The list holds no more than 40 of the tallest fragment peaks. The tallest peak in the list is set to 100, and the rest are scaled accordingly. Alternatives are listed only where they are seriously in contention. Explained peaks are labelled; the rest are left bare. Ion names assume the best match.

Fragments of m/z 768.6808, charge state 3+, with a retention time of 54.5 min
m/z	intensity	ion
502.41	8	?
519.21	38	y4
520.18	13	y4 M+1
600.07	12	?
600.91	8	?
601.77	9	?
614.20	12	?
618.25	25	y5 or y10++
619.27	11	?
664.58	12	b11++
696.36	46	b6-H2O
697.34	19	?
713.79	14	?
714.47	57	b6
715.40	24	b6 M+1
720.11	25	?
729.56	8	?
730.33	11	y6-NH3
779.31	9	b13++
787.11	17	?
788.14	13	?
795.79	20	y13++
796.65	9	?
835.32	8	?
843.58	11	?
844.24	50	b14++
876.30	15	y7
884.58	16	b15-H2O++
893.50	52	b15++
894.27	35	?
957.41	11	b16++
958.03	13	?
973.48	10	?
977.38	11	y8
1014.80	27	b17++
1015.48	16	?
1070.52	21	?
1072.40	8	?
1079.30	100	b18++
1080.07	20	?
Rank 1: EVEKEVPEEEETEEVKNEE (confident, 99%)
Mods: none
Chemical formula: C95H150N22O44
Calculated monoisotopic mass: 2303.0176 Da
Share of listed intensity explained: 64%
Protein: Heat shock protein 90 homolog (swo1, P41887)
Precursor neutral mass: 2303.021 Da

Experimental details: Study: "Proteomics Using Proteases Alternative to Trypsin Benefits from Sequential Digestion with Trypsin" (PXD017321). The sample was obtained from Schizosaccharomyces pombe OY26. The sample: strain: oy26; material: whole cell lysate; extract: in-gel digest with AspN. The protease used was Asp-N. Note that the data were acquired on LTQ Orbitrap Elite with CID fragmentation. Expect fragment mass errors of up to 0.5 m/z.